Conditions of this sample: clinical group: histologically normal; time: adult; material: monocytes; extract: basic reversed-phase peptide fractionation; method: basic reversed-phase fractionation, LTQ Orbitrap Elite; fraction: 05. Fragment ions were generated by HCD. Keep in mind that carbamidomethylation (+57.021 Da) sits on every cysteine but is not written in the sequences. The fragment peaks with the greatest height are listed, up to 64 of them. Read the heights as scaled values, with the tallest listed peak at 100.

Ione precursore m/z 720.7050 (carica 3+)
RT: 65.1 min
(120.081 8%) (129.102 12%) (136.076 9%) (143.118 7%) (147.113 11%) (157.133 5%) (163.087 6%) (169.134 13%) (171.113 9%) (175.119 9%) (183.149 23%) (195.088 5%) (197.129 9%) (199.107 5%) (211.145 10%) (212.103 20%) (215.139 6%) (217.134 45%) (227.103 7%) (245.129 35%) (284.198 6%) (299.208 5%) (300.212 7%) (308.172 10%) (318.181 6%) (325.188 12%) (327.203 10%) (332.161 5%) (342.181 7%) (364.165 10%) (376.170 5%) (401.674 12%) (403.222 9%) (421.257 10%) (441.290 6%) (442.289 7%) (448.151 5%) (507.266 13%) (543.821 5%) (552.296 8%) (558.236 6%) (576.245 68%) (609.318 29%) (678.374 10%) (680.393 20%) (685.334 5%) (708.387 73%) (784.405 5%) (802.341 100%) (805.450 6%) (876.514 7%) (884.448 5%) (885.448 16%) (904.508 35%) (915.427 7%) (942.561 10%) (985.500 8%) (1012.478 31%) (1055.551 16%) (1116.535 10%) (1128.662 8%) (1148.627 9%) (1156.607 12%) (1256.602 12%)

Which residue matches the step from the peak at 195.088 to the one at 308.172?
A gap of 113.084 fits leucine or isoleucine (L/I), residue mass 113.084.

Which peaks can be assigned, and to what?
  147.113 y1
  364.165 y3
  576.245 y5
  802.341 y7
  401.674 y7++
  915.427 y8
  1012.478 y9
  1256.602 y11
  195.088 b2
  308.172 b3
  421.257 b4
  552.296 b5
  609.318 b6
  708.387 b7
  403.222 b8++
  904.508 b9
  1148.627 b11
  129.102 y1-H2O
  558.236 y5-H2O
  680.393 a7
  876.514 a9
  143.118 int. GI-CO
  169.134 int. VP-CO
  171.113 int. GI
  183.149 int. PI-CO
  197.129 int. VP
  199.107 int. PE-CO
  211.145 int. PI
  217.134 int. PF-CO
  227.103 int. PE
  245.129 int. PF
  284.198 int. GIL
  342.181 int. PFP
  120.081 immonium F

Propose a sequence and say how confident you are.
HGILMGVPVPFPIPEPDGCK, secure

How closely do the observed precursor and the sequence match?
The calculated m/z equals 720.7042; accordingly, the error equals +1.1 ppm.